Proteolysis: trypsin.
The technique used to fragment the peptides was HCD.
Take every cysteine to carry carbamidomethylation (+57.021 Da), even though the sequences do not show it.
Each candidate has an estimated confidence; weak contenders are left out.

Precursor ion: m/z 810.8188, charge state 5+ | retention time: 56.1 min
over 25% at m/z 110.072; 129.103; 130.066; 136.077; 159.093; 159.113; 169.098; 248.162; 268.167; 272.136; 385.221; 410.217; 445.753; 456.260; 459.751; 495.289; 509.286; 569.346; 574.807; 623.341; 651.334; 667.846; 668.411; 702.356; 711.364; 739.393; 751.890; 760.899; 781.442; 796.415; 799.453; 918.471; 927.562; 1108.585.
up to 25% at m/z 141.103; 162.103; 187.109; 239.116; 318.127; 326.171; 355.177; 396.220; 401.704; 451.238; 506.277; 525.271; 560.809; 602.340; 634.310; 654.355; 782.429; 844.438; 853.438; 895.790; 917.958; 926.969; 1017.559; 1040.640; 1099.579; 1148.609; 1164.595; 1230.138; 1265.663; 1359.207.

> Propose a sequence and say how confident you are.
1) RDKNHPAVVMWSVANEPASHLESAGYYLKMVIAHTK (0.99)

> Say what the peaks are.
248.162 is y2 | 385.221 is y3 | 456.260 is y4 | 569.346 is y5 | 668.411 is y6 | 799.453 is y7 | 1040.640 is y9 | 654.355 is y17+++ | 1108.585 is y20++ | 739.393 is y20+++ | 1230.138 is y22++ | 272.136 is b2 | 651.334 is b5 | 326.171 is b5++ | 410.217 is b7++ | 459.751 is b8++ | 1017.559 is b9 | 509.286 is b9++ | 1148.609 is b10 | 574.807 is b10++ | 667.846 is b11++ | 711.364 is b12++ | 760.899 is b13++ | 796.415 is b14++ | 853.438 is b15++ | 917.958 is b16++ | 129.103 is y1-H2O | 781.442 is y7-H2O | 782.429 is y7-NH3 | 1099.579 is y20-H2O++ | 1164.595 is y21-NH3++ | 634.310 is b5-NH3 | 401.704 is b7-NH3++ | 451.238 is b8-NH3++ | 702.356 is b12-H2O++ | 751.890 is b13-H2O++ | 844.438 is b15-H2O++ | 623.341 is a5 | 141.103 is PA-CO internal | 159.113 is SV-CO internal | 169.098 is PA internal | 187.109 is SV internal | 239.116 is HT internal | 268.167 is PAV internal | 318.127 is MW internal | 506.277 is PASHL internal | 110.072 is H immonium | 136.077 is Y immonium | 159.093 is W immonium

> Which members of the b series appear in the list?
b2, b5, b7, b8, b9, b10, b11, b12, b13, b14, b15 and b16.